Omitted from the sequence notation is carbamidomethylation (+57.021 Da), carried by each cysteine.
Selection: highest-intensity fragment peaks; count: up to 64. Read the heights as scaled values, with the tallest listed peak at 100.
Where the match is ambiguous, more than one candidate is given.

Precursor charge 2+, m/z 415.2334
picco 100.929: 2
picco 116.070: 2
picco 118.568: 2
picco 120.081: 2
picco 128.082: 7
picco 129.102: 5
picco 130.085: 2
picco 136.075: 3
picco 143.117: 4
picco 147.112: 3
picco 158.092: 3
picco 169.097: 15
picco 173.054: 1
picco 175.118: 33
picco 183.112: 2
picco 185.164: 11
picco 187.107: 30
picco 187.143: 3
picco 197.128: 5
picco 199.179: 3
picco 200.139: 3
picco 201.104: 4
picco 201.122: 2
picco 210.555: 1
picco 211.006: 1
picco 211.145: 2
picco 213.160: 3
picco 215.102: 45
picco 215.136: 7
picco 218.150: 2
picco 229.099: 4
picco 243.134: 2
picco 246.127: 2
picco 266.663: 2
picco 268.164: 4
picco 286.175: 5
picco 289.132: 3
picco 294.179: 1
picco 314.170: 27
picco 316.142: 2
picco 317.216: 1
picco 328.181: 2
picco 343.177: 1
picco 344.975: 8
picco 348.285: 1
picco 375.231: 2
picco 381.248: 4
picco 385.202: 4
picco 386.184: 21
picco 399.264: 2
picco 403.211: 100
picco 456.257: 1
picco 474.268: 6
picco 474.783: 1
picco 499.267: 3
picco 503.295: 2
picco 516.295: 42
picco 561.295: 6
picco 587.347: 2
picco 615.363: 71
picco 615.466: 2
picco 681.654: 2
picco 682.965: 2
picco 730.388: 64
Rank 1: VDVIPMR (confident, 99%)
Molecular formula: C36H64N10O10S | Theoretical neutral mass: 828.4528 Da | Mass error: -0.6 ppm | Cleavages seen: 5 of 6 | Order not shown by the fragments: P5-M6
Fragment matches: 158.092 is y1-NH3+; 175.118 is y1+; 185.164 is internal VI-CO; 187.107 is a2+; 201.104 is internal PM-CO; 211.145 is internal IP; 213.160 is internal VI; 215.102 is b2+; 229.099 is internal PM; 286.175 is a3+; 289.132 is y2-NH3+; 314.170 is b3+; 385.202 is y3-H2O+; 386.184 is y3-NH3+; 403.211 is y3+; 499.267 is y4-NH3+; 516.295 is y4+; 615.363 is y5+; 730.388 is y6+

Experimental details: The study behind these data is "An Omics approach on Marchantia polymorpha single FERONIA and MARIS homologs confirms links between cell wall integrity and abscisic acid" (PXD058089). Source species: Marchantia polymorpha. Sample details: run type: fraction series; material: thallus with rhizoids; pooled conditions: Tak-1, Tak-2, Mpfer-1, Mpmri-1; extract: strong cation exchange fractionation; fraction: SCX fraction 7. The digesting enzyme was trypsin. Precursors were fragmented using HCD; instrument: Q Exactive Plus.